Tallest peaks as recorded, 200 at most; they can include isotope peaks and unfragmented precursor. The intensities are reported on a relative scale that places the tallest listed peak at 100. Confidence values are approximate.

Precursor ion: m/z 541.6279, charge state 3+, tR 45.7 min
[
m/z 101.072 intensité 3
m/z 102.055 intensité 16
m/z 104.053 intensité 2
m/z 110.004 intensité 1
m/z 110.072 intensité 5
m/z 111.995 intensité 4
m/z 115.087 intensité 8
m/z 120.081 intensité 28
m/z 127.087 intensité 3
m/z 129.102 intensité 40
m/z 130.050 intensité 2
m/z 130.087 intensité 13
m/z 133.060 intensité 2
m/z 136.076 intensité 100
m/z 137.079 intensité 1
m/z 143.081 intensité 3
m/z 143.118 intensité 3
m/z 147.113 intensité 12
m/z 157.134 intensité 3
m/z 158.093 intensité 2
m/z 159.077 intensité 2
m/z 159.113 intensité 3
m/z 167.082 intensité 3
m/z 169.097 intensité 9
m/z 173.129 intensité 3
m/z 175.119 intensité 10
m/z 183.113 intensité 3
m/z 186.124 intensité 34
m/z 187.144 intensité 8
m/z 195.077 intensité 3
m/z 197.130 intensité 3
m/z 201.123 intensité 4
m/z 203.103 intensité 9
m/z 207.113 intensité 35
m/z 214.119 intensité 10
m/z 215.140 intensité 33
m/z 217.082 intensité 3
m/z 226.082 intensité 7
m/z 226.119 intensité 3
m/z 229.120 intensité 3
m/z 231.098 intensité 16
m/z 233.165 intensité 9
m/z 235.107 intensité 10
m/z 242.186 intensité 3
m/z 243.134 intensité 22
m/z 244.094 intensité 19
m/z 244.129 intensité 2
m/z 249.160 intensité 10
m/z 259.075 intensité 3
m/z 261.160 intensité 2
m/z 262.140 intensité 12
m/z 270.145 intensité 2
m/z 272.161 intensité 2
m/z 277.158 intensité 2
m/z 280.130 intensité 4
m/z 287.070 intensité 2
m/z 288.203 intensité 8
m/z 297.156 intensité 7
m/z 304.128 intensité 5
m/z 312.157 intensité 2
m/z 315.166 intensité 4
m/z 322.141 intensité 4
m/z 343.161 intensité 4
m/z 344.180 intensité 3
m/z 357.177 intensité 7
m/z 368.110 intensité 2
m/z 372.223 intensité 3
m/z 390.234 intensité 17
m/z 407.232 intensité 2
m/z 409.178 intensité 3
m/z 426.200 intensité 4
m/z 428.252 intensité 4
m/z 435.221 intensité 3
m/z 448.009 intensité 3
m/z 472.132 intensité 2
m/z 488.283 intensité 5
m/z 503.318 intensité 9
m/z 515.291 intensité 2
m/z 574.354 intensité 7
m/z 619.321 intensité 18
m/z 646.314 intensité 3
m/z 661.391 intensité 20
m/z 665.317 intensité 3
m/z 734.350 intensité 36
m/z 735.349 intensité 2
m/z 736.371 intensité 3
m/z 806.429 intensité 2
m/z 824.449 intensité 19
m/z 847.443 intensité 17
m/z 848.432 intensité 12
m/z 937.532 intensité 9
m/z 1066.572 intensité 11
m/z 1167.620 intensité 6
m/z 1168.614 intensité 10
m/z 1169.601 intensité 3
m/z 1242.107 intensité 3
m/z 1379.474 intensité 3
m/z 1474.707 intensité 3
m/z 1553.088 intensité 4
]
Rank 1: IENVTELYSAIKDK (0.99)
Mods: none | Elemental formula: C72H119N17O25 | Monoisotopic mass: 1621.8563 Da | Mass error: +3.4 ppm | Intensity explained: 46% | Bond coverage: 12 of 13 | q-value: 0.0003 | Source protein: Transcription elongation factor GreA (greA, S5ZYJ4) | Protein positions: 528-541 | Precursor neutral mass: 1621.862 Da
Assignments: imm E at 102.055, y1-H2O at 129.102, y1-NH3 at 130.087, imm Y at 136.076, imm Y isotope at 137.079, y1 at 147.113, a2 at 215.140, b2 at 243.134, y2-H2O at 244.129, y2 at 262.140, internal SAI at 272.161, internal NVT-H2O at 297.156, internal YSA-H2O at 304.128, internal NVT at 315.166, internal YSA at 322.141, internal ENV at 343.161, internal TEL at 344.180, b3 at 357.177, y3-H2O at 372.223, y3 at 390.234, internal AIKD at 428.252, internal LYSA at 435.221, y4 at 503.318, y5 at 574.354, y6 at 661.391, y7 at 824.449, y8 at 937.532, y9 at 1066.572, y10 at 1167.620

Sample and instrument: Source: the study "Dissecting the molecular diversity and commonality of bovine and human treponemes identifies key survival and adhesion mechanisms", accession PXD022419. Recorded for this sample: organism: Treponema pedis; material: cell pellet. Digested with trypsin. Spectra were acquired on Q Exactive.